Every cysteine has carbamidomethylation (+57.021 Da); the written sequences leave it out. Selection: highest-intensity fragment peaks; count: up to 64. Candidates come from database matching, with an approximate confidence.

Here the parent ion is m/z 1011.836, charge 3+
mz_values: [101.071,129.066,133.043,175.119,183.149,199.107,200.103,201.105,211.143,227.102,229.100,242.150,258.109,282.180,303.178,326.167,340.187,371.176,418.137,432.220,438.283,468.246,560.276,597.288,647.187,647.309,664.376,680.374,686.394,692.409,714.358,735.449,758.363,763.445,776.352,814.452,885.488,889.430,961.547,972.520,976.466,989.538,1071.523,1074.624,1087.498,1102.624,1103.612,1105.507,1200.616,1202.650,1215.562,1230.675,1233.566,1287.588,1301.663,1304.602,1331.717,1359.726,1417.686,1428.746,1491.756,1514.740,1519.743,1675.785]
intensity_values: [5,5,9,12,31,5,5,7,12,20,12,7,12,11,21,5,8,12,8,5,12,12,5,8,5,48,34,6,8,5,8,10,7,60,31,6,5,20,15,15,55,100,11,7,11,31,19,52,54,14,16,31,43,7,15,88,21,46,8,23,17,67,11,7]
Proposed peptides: {"APLRPEVPEIQECPIAQESLESQEQR": "99%"}
Mods: only the fixed ones
Molecular formula: C128H209N37O46S
Monoisotopic mass: 3032.4873 Da
Share of listed intensity explained: 82%
Bonds covered: 22 of 25
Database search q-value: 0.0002
Peak labels: b9 = 989.538 | y11 = 1304.602 | y13 = 1514.740 | b7 = 763.445 | y8 = 976.466 | y9 = 1105.507 | y5 = 647.309 | b12 = 1359.726 | y10 = 1233.566 | b6 = 664.376 | b11 = 1230.675 | internal-PL-CO = 183.149 | y6 = 776.352 | b10 = 1102.624 | y2 = 303.178 | internal-PE = 227.102 | y7 = 889.430 | a13 = 1491.756 | y10-H2O = 1215.562 | b9-NH3 = 972.520 | a9 = 961.547 | internal-CPI = 371.176 | internal-QE = 258.109 | y1 = 175.119 | internal-PEIQ = 468.246 | b4 = 438.283 | internal-PL = 211.143 | b13 = 1519.743 | y18++ = 1087.498 | b3 = 282.180 | a7 = 735.449 | imm(C(cam)) = 133.043 | internal-PEIQE = 597.288 | y12 = 1417.686 | internal-PEI = 340.187 | internal-QEC = 418.137 | internal-IQ = 242.150 | a10 = 1074.624 | y11-NH3 = 1287.588 | y3 = 432.220 | internal-PLRPEV = 692.409 | imm(Q) = 101.071 | internal-PE-CO = 199.107 | y4 = 560.276 | internal-AQ = 200.103

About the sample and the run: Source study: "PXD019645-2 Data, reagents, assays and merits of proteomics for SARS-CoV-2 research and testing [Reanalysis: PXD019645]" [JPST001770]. Enzymatic digestion was performed using trypsin. Acquired on Orbitrap Fusion Lumos.